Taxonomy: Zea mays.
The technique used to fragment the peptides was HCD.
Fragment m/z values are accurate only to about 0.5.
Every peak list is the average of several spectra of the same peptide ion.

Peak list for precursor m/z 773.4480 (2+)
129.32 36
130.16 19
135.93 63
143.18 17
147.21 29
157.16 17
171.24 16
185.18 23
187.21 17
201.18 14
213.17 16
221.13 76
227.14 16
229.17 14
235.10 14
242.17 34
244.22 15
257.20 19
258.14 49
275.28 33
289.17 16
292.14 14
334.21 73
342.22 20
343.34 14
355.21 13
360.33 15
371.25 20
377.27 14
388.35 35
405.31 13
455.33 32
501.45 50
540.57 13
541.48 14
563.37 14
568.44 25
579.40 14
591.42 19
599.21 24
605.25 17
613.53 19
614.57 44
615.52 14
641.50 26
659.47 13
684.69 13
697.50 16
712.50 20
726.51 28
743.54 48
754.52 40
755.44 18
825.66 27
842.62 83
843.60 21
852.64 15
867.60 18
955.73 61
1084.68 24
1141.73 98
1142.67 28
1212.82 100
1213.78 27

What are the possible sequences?
1. YGIAGEIVELLIQK | 0.99

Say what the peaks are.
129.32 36 none
130.16 19 none
135.93 63 none
143.18 17 none
147.21 29 y1
157.16 17 none
171.24 16 none
185.18 23 none
187.21 17 none
201.18 14 none
213.17 16 none
221.13 76 b2
227.14 16 none
229.17 14 none
235.10 14 none
242.17 34 none
244.22 15 none
257.20 19 y2-H2O
258.14 49 none
275.28 33 y2
289.17 16 none
292.14 14 none
334.21 73 b3
342.22 20 none
343.34 14 none
355.21 13 none
360.33 15 none
371.25 20 none
377.27 14 a4
388.35 35 y3
405.31 13 b4
455.33 32 none
501.45 50 y4
540.57 13 none
541.48 14 none
563.37 14 a6
568.44 25 none
579.40 14 none
591.42 19 b6
599.21 24 none
605.25 17 none
613.53 19 none
614.57 44 y5
615.52 14 y5 M+1
641.50 26 none
659.47 13 none
684.69 13 none
697.50 16 none
712.50 20 none
726.51 28 y6-NH3
743.54 48 y6
754.52 40 none
755.44 18 none
825.66 27 none
842.62 83 y7
843.60 21 y7 M+1
852.64 15 none
867.60 18 none
955.73 61 y8
1084.68 24 y9
1141.73 98 y10
1142.67 28 y10 M+1
1212.82 100 y11
1213.78 27 y11 M+1

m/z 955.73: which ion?
The peak at m/z 955.73 comes from y8, that is, the last 8 residues (IVELLIQK), charge 1+.

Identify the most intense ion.
m/z 1212.82 is identified as y11, representing the last 11 residues (AGEIVELLIQK), charge 1+.

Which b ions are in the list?
b2, b3, b4 and b6.

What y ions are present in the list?
y1, y2, y3, y4, y5, y6, y7, y8, y9, y10 and y11.